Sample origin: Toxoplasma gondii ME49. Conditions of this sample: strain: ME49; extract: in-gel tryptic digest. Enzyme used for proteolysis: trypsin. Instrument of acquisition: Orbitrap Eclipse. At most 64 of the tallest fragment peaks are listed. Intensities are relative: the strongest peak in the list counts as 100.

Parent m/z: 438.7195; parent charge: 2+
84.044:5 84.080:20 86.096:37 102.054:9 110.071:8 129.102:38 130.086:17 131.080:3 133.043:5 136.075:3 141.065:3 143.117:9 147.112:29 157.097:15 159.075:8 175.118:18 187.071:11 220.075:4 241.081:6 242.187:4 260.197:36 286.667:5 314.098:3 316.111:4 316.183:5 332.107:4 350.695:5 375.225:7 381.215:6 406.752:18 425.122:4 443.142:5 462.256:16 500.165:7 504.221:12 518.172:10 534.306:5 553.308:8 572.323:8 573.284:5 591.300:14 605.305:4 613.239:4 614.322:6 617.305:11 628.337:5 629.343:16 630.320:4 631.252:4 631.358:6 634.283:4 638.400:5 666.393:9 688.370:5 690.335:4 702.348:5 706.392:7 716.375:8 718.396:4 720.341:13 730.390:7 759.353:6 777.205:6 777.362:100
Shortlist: {"VGEESDLK": "near certain"}
Modifications: none
Precursor mass error: +0.9 ppm
Bonds covered: 7 of 7
Species: Toxoplasma gondii
Neutral mass: 875.424 Da
Interpreted peaks:
- 147.112: y1
- 260.197: y2
- 375.225: y3
- 462.256: y4
- 591.300: y5
- 720.341: y6
- 777.362: y7
- 157.097: b2
- 130.086: y1-17
- 242.187: y2-18
- 573.284: y5-18
- 759.353: y7-18
- 129.102: a2
- 159.075: internal GE-28
- 187.071: internal GE
- 314.098: internal ESD-18
- 316.111: internal GEE
- 332.107: internal ESD
- 84.044: immonium E-18
- 84.080: immonium K-17
- 86.096: immonium L/I
- 102.054: immonium E